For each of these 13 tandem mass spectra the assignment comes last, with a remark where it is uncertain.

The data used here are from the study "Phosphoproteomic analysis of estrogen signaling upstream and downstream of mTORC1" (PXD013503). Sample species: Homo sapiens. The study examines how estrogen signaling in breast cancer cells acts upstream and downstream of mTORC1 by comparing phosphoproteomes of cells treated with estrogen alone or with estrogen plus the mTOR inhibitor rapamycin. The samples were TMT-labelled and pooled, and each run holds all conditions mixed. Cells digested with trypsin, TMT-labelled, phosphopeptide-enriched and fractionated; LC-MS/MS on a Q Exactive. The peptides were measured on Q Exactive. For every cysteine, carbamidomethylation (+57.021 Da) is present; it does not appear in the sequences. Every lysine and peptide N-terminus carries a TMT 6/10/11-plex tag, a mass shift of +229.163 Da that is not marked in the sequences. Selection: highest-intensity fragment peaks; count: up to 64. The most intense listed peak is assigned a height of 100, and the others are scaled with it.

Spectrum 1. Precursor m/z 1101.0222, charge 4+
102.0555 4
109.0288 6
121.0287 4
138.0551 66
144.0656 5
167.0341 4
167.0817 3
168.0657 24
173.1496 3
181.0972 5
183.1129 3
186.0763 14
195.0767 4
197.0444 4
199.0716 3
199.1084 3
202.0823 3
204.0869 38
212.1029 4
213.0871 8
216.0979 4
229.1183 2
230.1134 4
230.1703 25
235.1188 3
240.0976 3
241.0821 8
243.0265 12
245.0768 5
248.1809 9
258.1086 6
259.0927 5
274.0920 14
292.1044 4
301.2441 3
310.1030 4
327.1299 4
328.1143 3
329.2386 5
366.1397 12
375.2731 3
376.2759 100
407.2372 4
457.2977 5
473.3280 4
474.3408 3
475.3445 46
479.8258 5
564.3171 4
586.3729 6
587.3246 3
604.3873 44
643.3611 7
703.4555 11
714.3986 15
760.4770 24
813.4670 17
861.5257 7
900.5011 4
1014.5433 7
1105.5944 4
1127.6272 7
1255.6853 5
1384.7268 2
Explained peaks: no assignments
Assignment: none found

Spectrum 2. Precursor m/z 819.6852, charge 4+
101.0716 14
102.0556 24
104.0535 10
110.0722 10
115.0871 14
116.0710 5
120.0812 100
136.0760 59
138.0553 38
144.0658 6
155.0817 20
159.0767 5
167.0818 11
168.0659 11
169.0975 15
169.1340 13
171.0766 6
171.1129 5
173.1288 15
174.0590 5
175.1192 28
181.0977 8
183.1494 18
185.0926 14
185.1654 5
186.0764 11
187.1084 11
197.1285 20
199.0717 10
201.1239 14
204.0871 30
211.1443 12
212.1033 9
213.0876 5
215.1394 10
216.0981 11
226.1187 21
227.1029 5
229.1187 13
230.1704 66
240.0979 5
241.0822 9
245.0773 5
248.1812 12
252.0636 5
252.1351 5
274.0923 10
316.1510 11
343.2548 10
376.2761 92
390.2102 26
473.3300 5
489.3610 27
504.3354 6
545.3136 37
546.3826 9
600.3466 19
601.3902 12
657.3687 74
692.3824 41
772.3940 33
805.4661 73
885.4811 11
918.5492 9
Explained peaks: no assignments
Assignment: not identified

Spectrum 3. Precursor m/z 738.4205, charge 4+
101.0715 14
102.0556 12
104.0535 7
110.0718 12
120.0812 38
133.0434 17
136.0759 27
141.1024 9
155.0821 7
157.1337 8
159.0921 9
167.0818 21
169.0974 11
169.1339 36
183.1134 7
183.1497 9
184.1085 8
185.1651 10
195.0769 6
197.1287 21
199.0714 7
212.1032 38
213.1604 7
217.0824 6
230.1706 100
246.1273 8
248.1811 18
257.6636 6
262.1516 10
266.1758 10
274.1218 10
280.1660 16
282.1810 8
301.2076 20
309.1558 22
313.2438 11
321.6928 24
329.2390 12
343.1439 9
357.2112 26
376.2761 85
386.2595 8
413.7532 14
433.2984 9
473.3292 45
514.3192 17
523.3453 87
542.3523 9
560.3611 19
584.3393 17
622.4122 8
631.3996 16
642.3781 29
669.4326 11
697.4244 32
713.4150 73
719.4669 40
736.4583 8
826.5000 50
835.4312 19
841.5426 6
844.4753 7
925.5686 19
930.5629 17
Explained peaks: no assignments
Assignment: unknown

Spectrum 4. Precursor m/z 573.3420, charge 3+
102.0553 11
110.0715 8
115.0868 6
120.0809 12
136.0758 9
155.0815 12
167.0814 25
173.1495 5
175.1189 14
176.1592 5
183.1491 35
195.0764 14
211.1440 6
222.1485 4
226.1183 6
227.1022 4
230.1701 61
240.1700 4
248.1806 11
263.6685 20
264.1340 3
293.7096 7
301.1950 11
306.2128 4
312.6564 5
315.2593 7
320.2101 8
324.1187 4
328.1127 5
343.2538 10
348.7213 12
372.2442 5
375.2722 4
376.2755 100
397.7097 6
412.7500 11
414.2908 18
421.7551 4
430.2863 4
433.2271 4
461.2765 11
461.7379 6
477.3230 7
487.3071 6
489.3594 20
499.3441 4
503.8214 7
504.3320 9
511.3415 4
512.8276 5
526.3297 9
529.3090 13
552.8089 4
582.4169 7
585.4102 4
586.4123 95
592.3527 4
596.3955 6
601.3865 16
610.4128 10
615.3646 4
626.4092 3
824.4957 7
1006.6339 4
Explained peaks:
  155.0815 int GP
  183.1491 int PI-CO
  211.1440 int PI
  222.1485 b2^2
  226.1183 int AGP
  230.1701 intact tag
  263.6685 b3-H3PO4^2
  293.7096 y3^2
  312.6564 b3^2
  320.2101 b4-H3PO4^2
  348.7213 b5-H3PO4^2
  376.2755 y1
  397.7097 b5^2
  412.7500 b7-H3PO4^2
  433.2271 b6^2
  461.2765 b8-H3PO4^2
  461.7379 b7^2
  489.3594 y2
  526.3297 b3-H3PO4
  586.4123 y3
  824.4957 b7-H3PO4
Assignment: RGT(+79.97)IGAGPIPIK
Est. probability: 99%
Other possibilities: none close

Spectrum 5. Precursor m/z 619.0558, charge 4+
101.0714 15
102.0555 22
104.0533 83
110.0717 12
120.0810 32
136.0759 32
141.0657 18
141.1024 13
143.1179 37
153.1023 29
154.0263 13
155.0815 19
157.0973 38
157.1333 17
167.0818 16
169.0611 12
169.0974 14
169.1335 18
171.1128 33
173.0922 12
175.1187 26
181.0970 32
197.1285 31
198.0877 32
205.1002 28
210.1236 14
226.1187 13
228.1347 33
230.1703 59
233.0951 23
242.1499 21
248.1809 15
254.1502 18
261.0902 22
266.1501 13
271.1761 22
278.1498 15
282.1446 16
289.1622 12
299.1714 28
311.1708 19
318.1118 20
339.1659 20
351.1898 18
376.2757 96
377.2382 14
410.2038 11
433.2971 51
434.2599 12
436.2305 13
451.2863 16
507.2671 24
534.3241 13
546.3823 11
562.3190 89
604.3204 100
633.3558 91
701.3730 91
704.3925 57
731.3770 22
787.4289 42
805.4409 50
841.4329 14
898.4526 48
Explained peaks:
  101.0714 immonium Q
  102.0555 immonium E
  104.0533 immonium M
  120.0810 immonium F
  141.1024 int PA-CO
  143.1179 int GI-CO
  155.0815 int AT-H2O
  169.0974 int PA
  171.1128 int GI
  173.0922 int AT
  175.1187 y1
  205.1002 int TM-CO
  228.1347 int GIG
  230.1703 intact tag
  233.0951 int TM
  242.1499 int IGA
  261.0902 int ME
  266.1501 int PPA
  289.1622 y2
  299.1714 int GIGA
  318.1118 int MEG
  351.1898 y6^2
  377.2382 b1
  434.2599 b2
  436.2305 y3
  507.2671 y4
  534.3241 a3
  562.3190 b3
  604.3204 y5
  633.3558 b4
  701.3730 y6
  704.3925 b5
  787.4289 b6-H2O
  805.4409 b6
  841.4329 y8-H3PO4
  898.4526 y9-H3PO4
Assignment: FGQAATMEGIGAIGGT(+79.97)PPAFNR picked at isotope +1
Est. probability: 99%
Other possibilities: none close

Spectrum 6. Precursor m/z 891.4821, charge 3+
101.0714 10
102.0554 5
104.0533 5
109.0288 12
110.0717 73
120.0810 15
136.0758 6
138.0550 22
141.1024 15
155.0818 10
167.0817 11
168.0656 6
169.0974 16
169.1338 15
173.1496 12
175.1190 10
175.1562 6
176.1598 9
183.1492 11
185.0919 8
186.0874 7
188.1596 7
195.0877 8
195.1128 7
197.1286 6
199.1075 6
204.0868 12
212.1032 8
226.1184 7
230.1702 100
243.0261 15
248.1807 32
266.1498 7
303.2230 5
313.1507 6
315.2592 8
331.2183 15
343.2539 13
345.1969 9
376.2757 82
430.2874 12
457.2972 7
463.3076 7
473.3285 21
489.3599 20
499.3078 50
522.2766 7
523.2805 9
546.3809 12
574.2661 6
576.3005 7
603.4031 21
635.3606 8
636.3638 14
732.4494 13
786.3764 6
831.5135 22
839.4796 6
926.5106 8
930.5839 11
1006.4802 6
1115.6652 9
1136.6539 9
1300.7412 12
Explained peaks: no assignments
Assignment: unassigned

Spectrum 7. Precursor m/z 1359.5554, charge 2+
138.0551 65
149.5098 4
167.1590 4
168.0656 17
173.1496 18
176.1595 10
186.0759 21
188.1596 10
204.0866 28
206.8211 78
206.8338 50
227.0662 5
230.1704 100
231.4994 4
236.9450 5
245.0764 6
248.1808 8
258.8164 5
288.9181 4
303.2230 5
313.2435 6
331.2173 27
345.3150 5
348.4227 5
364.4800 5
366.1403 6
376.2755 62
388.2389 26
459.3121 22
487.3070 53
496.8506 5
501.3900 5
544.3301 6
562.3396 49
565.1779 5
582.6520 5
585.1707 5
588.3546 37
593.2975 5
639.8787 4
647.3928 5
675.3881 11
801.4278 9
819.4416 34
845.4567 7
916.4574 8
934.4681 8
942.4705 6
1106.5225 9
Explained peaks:
  230.1704 intact tag
  303.2230 a1
  331.2173 b1
  376.2755 y1
  388.2389 b2
  459.3121 a3
  487.3070 b3
  544.3301 y3-H2O
  562.3396 y3
  588.3546 b4
  647.3928 a5
  675.3881 b5
  801.4278 y5-H2O
  819.4416 y5
  845.4567 b7-H3PO4
  916.4574 y6-H2O
  934.4681 y6
  1106.5225 y8
Assignment: TGVTSTS(+79.97)DS(+79.97)EEEGDDQEGEK
Est. probability: 40%
Other possibilities: TGVTST(+79.97)SDS(+79.97)EEEGDDQEGEK (confidence 35%); TGVTST(+79.97)S(+79.97)DSEEEGDDQEGEK (confidence 10%); TGVTS(+79.97)TSDS(+79.97)EEEGDDQEGEK (confidence 10%)
Localization is not certain.

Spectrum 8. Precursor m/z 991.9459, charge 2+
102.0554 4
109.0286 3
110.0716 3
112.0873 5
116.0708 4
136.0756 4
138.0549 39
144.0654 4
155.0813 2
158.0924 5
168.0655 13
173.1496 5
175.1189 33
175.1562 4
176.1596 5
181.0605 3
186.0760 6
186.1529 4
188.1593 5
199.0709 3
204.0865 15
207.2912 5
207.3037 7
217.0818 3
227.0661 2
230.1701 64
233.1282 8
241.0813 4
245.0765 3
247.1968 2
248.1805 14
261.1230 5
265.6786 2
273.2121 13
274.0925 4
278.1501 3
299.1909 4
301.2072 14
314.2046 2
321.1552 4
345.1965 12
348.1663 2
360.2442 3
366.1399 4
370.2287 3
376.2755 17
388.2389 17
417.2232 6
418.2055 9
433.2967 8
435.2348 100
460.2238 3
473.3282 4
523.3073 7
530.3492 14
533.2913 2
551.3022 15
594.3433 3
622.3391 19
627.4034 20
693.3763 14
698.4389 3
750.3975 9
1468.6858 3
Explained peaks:
  112.0873 immonium R-NH3
  136.0756 immonium Y
  155.0813 int GP
  158.0924 y1-NH3
  175.1189 y1
  230.1701 intact tag
  233.1282 int PY-CO
  261.1230 int PY
  273.2121 a1
  301.2072 b1
  321.1552 y2-NH3
  360.2442 a2
  370.2287 b2-H2O
  388.2389 b2
  417.2232 y3-H2O
  418.2055 y3-NH3
  435.2348 y3
  523.3073 a3
  533.2913 b3-H2O
  551.3022 b3
  594.3433 a4
  622.3391 b4
  693.3763 b5
  750.3975 b6
Assignment: ASYAAGPAS(+79.97)NYADPYR
Est. probability: 95%
Other possibilities: ASYAAGPASNY(+79.97)ADPYR (confidence 5%)
Localization is not certain.

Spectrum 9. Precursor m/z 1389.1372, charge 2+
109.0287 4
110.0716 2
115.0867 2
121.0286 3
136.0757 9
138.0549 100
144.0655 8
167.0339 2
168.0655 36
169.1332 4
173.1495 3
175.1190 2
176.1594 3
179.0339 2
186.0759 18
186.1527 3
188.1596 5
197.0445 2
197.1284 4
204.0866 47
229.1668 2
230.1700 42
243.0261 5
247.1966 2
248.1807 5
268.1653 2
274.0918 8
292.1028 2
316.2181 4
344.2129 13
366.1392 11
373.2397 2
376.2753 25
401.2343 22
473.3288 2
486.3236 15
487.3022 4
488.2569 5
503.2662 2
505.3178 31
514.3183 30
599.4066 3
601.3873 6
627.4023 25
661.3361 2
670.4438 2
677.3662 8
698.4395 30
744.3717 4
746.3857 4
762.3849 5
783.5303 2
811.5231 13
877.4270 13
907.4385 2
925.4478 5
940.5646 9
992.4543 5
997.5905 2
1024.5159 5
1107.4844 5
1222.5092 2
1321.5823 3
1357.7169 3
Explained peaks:
  230.1700 intact tag
  316.2181 a1
  344.2129 b1
  373.2397 a2
  376.2753 y1
  401.2343 b2
  486.3236 a3
  487.3022 y2-H2O
  505.3178 y2
  514.3183 b3
  599.4066 a4
  627.4023 b4
  670.4438 a5
  677.3662 y4
  698.4395 b5
  746.3857 y5-H3PO4
  783.5303 a6
  811.5231 b6
  877.4270 y6-H3PO4
  940.5646 b7
  992.4543 y7-H3PO4
  997.5905 b8
  1107.4844 y8-H3PO4
  1222.5092 y9-H3PO4
  1321.5823 y10-H3PO4
  1357.7169 b12
Assignment: NGILAIEGTGSDVDDDMS(+79.97)GDEK picked at isotope +1
Est. probability: 99%
Other possibilities: none close

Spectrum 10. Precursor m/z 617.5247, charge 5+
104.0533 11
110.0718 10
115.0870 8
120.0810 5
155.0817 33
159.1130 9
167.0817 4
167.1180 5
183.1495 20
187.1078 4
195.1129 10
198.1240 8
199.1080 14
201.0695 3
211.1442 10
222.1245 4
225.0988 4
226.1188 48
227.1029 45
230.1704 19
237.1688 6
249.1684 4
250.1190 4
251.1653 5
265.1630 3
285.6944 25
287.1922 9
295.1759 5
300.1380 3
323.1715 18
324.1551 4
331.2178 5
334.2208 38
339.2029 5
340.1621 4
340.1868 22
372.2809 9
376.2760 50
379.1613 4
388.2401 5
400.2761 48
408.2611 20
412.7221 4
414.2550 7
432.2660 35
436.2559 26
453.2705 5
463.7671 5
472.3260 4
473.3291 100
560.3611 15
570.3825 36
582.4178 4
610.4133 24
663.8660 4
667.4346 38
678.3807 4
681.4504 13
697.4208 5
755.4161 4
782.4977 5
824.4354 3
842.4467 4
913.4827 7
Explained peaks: no assignments
Assignment: no reliable match

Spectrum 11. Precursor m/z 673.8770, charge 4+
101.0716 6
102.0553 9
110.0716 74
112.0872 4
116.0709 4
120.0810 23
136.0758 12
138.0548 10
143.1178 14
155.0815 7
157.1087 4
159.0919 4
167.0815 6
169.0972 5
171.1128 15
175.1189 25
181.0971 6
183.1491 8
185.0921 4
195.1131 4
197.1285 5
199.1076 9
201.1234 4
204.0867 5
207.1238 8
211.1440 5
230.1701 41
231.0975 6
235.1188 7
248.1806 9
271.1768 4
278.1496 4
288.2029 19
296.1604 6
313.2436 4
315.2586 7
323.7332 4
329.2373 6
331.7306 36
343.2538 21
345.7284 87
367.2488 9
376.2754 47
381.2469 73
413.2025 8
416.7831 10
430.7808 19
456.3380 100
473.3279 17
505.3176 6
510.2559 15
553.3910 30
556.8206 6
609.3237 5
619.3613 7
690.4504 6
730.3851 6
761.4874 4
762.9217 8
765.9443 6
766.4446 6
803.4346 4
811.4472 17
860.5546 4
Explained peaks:
  110.0716 immonium H
  112.0872 immonium R-NH3
  143.1178 int AV-CO
  157.1087 y1-H2O
  171.1128 int AV
  175.1189 y1
  181.0971 int PT-H2O
  183.1491 int IP-CO
  195.1131 int PP
  199.1076 int PT
  201.1234 int TV
  207.1238 int PH-CO
  211.1440 int IP
  230.1701 intact tag
  235.1188 int PH
  271.1768 y2-NH3
  278.1496 int PPT-H2O
  288.2029 y2
  296.1604 int PPT
  315.2586 a1
  343.2538 b1
  345.7284 b4^2
  381.2469 b5^2
  413.2025 int PTVD
  430.7808 b6^2
  456.3380 b2
  510.2559 int PPTVD
  553.3910 b3
  556.8206 y10-H3PO4^2
  609.3237 int PPTVDV
  690.4504 b4
  761.4874 b5
  762.9217 y14-H3PO4^2
  811.4472 y15-H3PO4^2
  860.5546 b6
Assignment: LIPHAVLPPTVDVVALGRCS(+79.97)LR
Est. probability: 95%
Other possibilities: none close

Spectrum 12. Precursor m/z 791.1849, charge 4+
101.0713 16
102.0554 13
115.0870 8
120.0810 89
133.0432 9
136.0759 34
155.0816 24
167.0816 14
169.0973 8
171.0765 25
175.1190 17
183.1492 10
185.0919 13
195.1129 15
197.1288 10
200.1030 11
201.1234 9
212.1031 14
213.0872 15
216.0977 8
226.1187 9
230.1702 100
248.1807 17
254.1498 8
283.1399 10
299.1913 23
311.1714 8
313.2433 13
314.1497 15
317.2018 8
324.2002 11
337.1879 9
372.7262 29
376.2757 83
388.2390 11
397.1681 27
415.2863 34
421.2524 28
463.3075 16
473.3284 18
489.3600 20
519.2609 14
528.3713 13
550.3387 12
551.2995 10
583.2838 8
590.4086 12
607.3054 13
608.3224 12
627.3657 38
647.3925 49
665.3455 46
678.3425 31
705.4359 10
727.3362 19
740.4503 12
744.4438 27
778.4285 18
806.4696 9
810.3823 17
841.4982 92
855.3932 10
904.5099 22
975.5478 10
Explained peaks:
  101.0713 immonium Q
  133.0432 immonium C(cam)
  230.1702 intact tag
  324.2002 y4^2
  372.7262 y5^2
  376.2757 y1
  397.1681 b1
  421.2524 y6^2
  463.3075 y2
  528.3713 int IGK
  550.3387 y3
  607.3054 b3
  627.3657 int GKPD
  647.3925 y4
  678.3425 b4
  744.4438 y5
  841.4982 y6
  904.5099 b6
  975.5478 b7
Assignment: S(+79.97)PLALLAQTCSQIGKPDPPPSSK picked at isotope +2
Est. probability: 98%
Other possibilities: none close

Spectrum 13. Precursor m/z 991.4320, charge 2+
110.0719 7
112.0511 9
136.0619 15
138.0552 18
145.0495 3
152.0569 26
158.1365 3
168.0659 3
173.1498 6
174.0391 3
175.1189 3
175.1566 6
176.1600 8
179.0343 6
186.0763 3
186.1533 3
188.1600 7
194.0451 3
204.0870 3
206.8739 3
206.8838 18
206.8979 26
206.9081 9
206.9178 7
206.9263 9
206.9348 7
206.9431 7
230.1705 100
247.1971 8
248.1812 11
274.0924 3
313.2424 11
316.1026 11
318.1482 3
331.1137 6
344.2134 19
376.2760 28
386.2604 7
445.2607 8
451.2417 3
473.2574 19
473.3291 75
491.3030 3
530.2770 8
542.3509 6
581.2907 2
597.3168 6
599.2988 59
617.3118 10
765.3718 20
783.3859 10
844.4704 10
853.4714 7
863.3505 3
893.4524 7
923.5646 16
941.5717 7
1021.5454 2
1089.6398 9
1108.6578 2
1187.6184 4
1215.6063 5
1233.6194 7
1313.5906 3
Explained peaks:
  230.1705 intact tag
  344.2134 b1
  376.2760 y1
  445.2607 a2
  473.2574 b2
  473.3291 y2
  530.2770 b3
  542.3509 y3-H3PO4
  599.2988 b4-H3PO4
  863.3505 b6-H3PO4
  923.5646 y6-H3PO4
  1021.5454 y6
  1187.6184 y8-H3PO4
Assignment: NEGS(+79.97)PS(+79.97)PRQS(+79.97)PK
Est. probability: 99%
Other possibilities: none close